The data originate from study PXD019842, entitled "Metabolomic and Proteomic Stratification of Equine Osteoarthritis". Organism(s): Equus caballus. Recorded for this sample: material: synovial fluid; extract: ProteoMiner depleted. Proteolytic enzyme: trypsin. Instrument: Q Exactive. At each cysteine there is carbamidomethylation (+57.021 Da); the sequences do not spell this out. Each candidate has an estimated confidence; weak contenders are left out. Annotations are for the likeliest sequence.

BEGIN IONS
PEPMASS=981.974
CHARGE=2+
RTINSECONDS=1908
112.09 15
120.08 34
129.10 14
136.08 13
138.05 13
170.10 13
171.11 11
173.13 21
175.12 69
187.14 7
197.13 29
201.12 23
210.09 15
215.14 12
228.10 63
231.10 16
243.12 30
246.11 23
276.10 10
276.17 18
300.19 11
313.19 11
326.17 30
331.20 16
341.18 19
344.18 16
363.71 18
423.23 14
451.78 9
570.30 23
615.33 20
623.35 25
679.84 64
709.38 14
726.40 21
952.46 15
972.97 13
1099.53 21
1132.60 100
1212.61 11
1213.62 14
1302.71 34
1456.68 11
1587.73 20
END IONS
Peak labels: 175.12 [y(1) +R], 276.17 [y(2) +T], 423.23 [y(3) +F], 570.30 [y(4) +F], 726.40 [y(5) +R], 615.33 [y(9)^2], 679.84 [y(10)^2 +E], 246.11 [b(3) +ASS], 709.38 [y(5)-NH3], 952.46 [y(7)-NH3], 1099.53 [y(8)-NH3], 1212.61 [y(9)-NH3], 1456.68 [y(11)-NH3], 1587.73 [y(12)-NH3], 228.10 [b(3)-H2O], 341.18 [b(4)-H2O], 972.97 [parent-H2O^2], 173.13 [int. SI-CO], 201.12 [int. SI], 112.09 [R-NH3 immonium], 120.08 [F immonium], 1213.62 [y(9)-NH3 M+1]
Possible sequences: {"ASSIMDELFQDRFFTR": "confident, 99%"}
Modified residues: none
Elemental formula: C87H131N23O27S
Monoisotopic mass: 1961.9305 Da
Protein's organism: Equus caballus
Stretches of unproven order: A1-S3, I4-D6, L8-D11